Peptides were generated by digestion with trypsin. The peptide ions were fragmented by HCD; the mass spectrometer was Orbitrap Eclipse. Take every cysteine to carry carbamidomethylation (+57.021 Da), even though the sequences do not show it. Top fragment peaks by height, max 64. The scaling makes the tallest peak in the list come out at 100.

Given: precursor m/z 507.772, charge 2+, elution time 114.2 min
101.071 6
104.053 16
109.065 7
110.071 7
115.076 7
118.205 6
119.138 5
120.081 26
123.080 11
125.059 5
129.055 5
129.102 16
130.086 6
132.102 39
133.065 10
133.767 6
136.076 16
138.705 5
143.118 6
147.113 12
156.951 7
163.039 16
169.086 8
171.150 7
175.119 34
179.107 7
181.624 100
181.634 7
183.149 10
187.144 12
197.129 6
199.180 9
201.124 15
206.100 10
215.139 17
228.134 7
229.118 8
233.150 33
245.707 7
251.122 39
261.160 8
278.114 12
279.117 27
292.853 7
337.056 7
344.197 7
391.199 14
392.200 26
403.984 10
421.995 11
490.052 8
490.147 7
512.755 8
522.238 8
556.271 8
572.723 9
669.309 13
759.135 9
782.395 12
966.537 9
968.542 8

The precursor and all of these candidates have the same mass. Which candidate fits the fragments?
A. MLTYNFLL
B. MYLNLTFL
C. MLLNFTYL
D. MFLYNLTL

Which one? D, MFLYNLTL.

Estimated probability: 98%
Marked peaks:
* 132.102 = y1
* 233.150 = y2
* 279.117 = b2
* 392.200 = b3
* 669.309 = b5
* 782.395 = b6
* 215.139 = y2-H2O
* 251.122 = a2
* 391.199 = int(LYN)
* 104.053 = Imm-M
* 120.081 = Imm-F
* 136.076 = Imm-Y